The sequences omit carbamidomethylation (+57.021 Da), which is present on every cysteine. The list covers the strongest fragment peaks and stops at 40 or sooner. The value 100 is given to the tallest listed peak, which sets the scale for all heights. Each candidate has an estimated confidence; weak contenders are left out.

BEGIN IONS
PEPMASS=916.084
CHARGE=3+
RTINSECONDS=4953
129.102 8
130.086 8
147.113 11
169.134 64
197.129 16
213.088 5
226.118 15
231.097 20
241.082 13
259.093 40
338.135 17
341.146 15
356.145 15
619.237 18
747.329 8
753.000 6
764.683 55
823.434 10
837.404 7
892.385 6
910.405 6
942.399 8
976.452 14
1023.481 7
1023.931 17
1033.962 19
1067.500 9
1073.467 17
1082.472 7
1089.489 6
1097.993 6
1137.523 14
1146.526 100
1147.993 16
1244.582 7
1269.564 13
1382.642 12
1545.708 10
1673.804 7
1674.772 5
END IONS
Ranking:
1. EEPVPQDYDKYLSDEDREEYVK - 99%
Modified residues: none | Calculated monoisotopic mass: 2745.2294 Da | Intensity explained: 77% | Bonds covered: 13 of 21 | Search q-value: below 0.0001 | Neutral mass: 2745.230 Da | Stretches of unproven order: Y8-D9, S13-D14, E15-D16, R17-V21
Annotation: 1146.526 -> y18^2 | 169.134 -> internal-PV-CO | 259.093 -> b2 | 231.097 -> a2 | 1033.962 -> y16^2 | 619.237 -> internal-PQDYD | 338.135 -> b3-H2O | 197.129 -> internal-PV | 341.146 -> internal-PQD | 356.145 -> b3 | 226.118 -> internal-PQ | 976.452 -> y15^2 | 1137.523 -> y18-H2O^2 | 241.082 -> b2-H2O | 1269.564 -> y10 | 1382.642 -> y11 | 147.113 -> y1 | 1545.708 -> y12 | 823.434 -> y6 | 1067.500 -> y8 | 129.102 -> y1-H2O | 747.329 -> internal-PQDYDK | 130.086 -> y1-NH3 | 837.404 -> y13^2 | 1673.804 -> y13 | 1244.582 -> y20^2 | 1089.489 -> y17-NH3^2 | 910.405 -> precursor-NH3^3 | 1097.993 -> y17^2

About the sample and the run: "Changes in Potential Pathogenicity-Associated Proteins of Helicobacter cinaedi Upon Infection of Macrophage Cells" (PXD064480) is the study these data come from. Taxonomy: Helicobacter cinaedi CCUG 18818 = ATCC BAA-847. The sample: strain: ATCC BAA-847. Proteolysis was carried out with trypsin. Acquisition was done on Q Exactive HF.